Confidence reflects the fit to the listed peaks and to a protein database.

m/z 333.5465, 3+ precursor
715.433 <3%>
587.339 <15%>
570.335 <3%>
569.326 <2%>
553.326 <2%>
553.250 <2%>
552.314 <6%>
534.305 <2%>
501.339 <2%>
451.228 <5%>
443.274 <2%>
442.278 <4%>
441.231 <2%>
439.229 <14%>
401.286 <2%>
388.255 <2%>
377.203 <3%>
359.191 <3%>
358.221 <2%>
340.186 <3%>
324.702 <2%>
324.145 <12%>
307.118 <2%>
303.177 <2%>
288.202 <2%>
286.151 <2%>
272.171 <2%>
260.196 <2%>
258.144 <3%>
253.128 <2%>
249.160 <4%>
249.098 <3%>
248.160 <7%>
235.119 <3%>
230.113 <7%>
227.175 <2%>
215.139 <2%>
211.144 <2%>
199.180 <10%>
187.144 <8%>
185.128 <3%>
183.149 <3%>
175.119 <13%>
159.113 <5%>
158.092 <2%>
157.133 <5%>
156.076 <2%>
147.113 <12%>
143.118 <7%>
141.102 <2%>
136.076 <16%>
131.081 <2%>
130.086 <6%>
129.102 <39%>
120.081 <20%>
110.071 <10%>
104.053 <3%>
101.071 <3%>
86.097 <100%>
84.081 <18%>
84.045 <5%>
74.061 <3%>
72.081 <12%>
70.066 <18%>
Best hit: LAVKPIETK
Posterior probability: 0.99
Modifications: none | Chemical formula: C46H83N11O13 | Calculated monoisotopic mass: 997.6172 Da | Error: +0.5 ppm | Share of listed intensity explained: 58% | Backbone bonds with an ion: 7 of 8 | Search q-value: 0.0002 | Organism: Mus musculus | Order not shown by the fragments: P5-I6
Peak assignments: 86.097 is imm L/I, 129.102 is y1-H2O, 70.066 is imm P, 84.081 is imm K-NH3, 587.339 is y5, 72.081 is imm V, 147.113 is y1, 248.160 is y2, 130.086 is y1-NH3, 84.045 is imm E-H2O, 157.133 is a2, 715.433 is y6, 74.061 is y1^2, 183.149 is int. PI-CO, 340.186 is int. PIE, 359.191 is y3-H2O, 185.128 is b2, 377.203 is y3, 358.221 is y6^2, 211.144 is int. PI, 272.171 is y7^3, 441.231 is int. PIET, 443.274 is y8^2, 569.326 is y5-H2O

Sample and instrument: This sample is of Mus musculus origin. The sample: material: whole brain; genotype: wild type (Grb2 fl/fl control). Protein cleavage by trypsin. Acquired on Q Exactive Plus with HCD.